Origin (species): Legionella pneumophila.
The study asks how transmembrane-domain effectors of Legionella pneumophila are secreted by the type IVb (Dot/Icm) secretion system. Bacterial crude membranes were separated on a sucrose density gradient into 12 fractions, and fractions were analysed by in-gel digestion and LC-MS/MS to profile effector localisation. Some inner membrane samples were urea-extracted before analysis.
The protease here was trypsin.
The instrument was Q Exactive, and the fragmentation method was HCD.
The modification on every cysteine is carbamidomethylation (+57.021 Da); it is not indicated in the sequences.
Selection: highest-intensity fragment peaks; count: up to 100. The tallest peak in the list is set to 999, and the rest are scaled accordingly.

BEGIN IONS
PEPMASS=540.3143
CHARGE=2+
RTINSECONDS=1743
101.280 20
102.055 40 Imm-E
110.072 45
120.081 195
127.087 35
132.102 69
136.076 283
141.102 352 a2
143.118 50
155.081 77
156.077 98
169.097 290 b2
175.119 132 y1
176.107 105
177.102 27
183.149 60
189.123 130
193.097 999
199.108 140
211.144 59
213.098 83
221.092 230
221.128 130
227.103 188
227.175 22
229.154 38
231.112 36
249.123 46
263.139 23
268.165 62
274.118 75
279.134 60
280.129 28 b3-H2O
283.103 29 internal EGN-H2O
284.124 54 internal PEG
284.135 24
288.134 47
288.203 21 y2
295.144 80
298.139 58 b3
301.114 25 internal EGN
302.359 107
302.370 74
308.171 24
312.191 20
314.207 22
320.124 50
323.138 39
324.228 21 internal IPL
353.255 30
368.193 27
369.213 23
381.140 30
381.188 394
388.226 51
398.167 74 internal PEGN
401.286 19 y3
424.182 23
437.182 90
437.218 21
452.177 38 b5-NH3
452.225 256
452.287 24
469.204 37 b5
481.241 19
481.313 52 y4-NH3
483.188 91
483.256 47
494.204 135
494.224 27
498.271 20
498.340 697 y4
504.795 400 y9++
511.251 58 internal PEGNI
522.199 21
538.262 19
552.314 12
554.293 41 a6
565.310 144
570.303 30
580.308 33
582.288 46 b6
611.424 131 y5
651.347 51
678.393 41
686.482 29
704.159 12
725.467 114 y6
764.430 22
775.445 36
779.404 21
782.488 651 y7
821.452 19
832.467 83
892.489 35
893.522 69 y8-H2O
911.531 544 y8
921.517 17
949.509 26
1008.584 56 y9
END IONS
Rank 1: APEGNIPLLR
How sure: confident
Modifications: none | Calculated mass: 1078.6135 Da | Share of listed intensity explained: 41% | Backbone bonds with an ion: 9 of 9 | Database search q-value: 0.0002 | Residues the ladder does not order: none